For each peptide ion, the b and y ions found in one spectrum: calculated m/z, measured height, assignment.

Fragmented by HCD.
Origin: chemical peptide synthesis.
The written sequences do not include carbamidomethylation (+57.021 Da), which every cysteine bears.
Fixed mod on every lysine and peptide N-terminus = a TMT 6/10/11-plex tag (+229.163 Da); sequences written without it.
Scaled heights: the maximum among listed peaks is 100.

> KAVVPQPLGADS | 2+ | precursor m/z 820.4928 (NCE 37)
```text
1) 221.077 [9%] = y2
2) 349.135 [3%] = y4
3) 462.219 [3%] = y5
4) 541.360 [100%] = b6^2
5) 559.272 [28%] = y6
6) 587.428 [24%] = b1
7) 589.887 [3%] = b7^2
8) 646.429 [5%] = b8^2
9) 658.465 [32%] = b2
10) 674.939 [4%] = b9^2
11) 757.534 [58%] = b3
12) 767.971 [1%] = b11^2
13) 784.384 [2%] = y8
14) 856.602 [55%] = b4
15) 953.655 [1%] = b5
16) 1081.713 [22%] = b6
```

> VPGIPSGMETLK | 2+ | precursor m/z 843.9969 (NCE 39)
```text
1) 329.239 [100%] = b1
2) 376.276 [33%] = y1
3) 426.291 [3%] = b2
4) 483.313 [25%] = b3
5) 489.360 [17%] = y2
6) 546.302 [12%] = y8^2
7) 590.407 [20%] = y3
8) 596.397 [21%] = b4
9) 602.844 [1%] = y9^2
10) 679.881 [6%] = y11^2
11) 719.450 [11%] = y4
12) 837.503 [1%] = b7
13) 850.491 [5%] = y5
14) 907.512 [11%] = y6
15) 994.544 [10%] = y7
16) 1091.597 [61%] = y8
17) 1097.586 [2%] = b9
18) 1198.634 [1%] = b10
19) 1204.681 [4%] = y9
20) 1261.702 [5%] = y10
21) 1358.755 [40%] = y11
```

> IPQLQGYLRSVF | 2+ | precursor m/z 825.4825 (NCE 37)
```text
1) 343.254 [46%] = b1
2) 508.288 [2%] = y4
3) 568.366 [5%] = b3
4) 621.372 [2%] = y5
5) 649.893 [4%] = b9^2
6) 654.359 [3%] = y11^2
7) 681.450 [4%] = b4
8) 693.409 [3%] = b10^2
9) 742.943 [2%] = b11^2
10) 784.435 [2%] = y6
11) 809.508 [4%] = b5
12) 841.457 [8%] = y7
13) 866.530 [5%] = b6
14) 969.515 [7%] = y8
15) 1029.593 [4%] = b7
16) 1082.599 [9%] = y9
17) 1210.658 [4%] = y10
18) 1307.711 [100%] = y11
```

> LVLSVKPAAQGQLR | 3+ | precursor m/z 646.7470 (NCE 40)
```text
1) 175.119 [53%] = y1
2) 288.203 [6%] = y2
3) 343.254 [62%] = b1
4) 416.262 [2%] = y3
5) 442.323 [51%] = b2
6) 473.283 [8%] = y4
7) 549.886 [64%] = b6^2
8) 555.407 [28%] = b3
9) 598.413 [2%] = b7^2
10) 599.367 [15%] = y9^2
11) 601.342 [6%] = y5
12) 633.931 [18%] = b8^2
13) 642.439 [30%] = b4
14) 648.901 [7%] = y10^2
15) 669.450 [13%] = b9^2
16) 672.379 [12%] = y6
17) 692.417 [17%] = y11^2
18) 733.479 [11%] = b10^2
19) 741.507 [13%] = b5
20) 743.416 [8%] = y7
21) 748.959 [23%] = y12^2
22) 761.990 [11%] = b11^2
23) 798.493 [22%] = y13^2
24) 826.019 [11%] = b12^2
25) 840.469 [100%] = y8
26) 882.561 [7%] = b13^2
27) 1098.765 [3%] = b6
28) 1197.727 [11%] = y9
29) 1296.795 [4%] = y10
30) 1383.827 [11%] = y11
31) 1496.911 [4%] = y12
```

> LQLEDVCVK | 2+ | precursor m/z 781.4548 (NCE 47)
```text
1) 343.254 [100%] = b1
2) 376.276 [52%] = y1
3) 471.313 [91%] = b2
4) 475.344 [20%] = y2
5) 584.397 [20%] = b3
6) 635.375 [24%] = y3
7) 713.440 [17%] = b4
8) 734.443 [11%] = y4
9) 828.466 [68%] = b5
10) 849.470 [6%] = y5
11) 927.535 [8%] = b6
12) 978.513 [3%] = y6
```

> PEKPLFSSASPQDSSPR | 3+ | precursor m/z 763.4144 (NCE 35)
```text
1) 175.119 [35%] = y1
2) 272.172 [17%] = y2
3) 359.204 [17%] = y3
4) 393.691 [12%] = y7^2
5) 407.265 [61%] = b3^2
6) 446.236 [100%] = y4
7) 455.792 [44%] = b4^2
8) 512.334 [63%] = b5^2
9) 561.263 [11%] = y5
10) 585.868 [36%] = b6^2
11) 629.384 [25%] = b7^2
12) 672.900 [19%] = b8^2
13) 689.321 [9%] = y6
14) 708.419 [13%] = b9^2
15) 751.935 [19%] = b10^2
16) 786.374 [52%] = y7
17) 813.523 [20%] = b3
18) 873.406 [31%] = y8
19) 922.004 [4%] = b13^2
20) 944.443 [21%] = y9
21) 1031.475 [23%] = y10
22) 1057.562 [10%] = b16^2
23) 1118.507 [41%] = y11
24) 1265.576 [25%] = y12
25) 1378.660 [5%] = y13
26) 1475.713 [18%] = y14
```

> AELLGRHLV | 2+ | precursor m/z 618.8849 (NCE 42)
```text
1) 231.170 [30%] = y2
2) 301.207 [77%] = b1
3) 368.229 [47%] = y3
4) 430.250 [100%] = b2
5) 435.274 [77%] = b6^2
6) 503.803 [21%] = b7^2
7) 543.334 [92%] = b3
8) 560.345 [28%] = b8^2
9) 581.352 [14%] = y5
10) 656.418 [63%] = b4
11) 694.436 [21%] = y6
12) 713.440 [42%] = b5
13) 807.520 [28%] = y7
14) 869.541 [16%] = b6
15) 936.562 [26%] = y8
```